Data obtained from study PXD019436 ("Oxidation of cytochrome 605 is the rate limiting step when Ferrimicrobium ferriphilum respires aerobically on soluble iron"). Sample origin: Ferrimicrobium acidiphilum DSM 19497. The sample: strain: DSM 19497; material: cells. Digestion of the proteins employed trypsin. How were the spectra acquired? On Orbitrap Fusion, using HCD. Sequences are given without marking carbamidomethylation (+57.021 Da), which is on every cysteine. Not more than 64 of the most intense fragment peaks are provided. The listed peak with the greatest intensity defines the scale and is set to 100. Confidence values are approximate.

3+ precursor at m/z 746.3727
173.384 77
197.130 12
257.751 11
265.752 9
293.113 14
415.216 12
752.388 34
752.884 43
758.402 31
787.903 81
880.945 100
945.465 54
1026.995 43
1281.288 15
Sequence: ALYEWAGGYAFHLPTVADAGK
Estimated probability: 90%
PTMs: none
Monoisotopic mass: 2236.0953 Da
Precursor mass error: +0.4 ppm
Intensity explained: 75%
Bond coverage: 6 of 20
Source protein: Uncharacterized protein (FEAC_09450, A0A0D8FVC6)
Position in protein: 649-669
Protein's organism: Ferrimicrobium acidiphilum
Peptide ends: one end was not made by the enzyme
Fragment annotation:
| m/z | ion |
|---|---|
| 880.945 | y17++ |
| 787.903 | y16++ |
| 945.465 | y18++ |
| 752.884 | y15++ 13C |
| 1026.995 | y19++ |
| 752.388 | y15++ |
| 758.402 | y8 |
| 293.113 | int(YE) |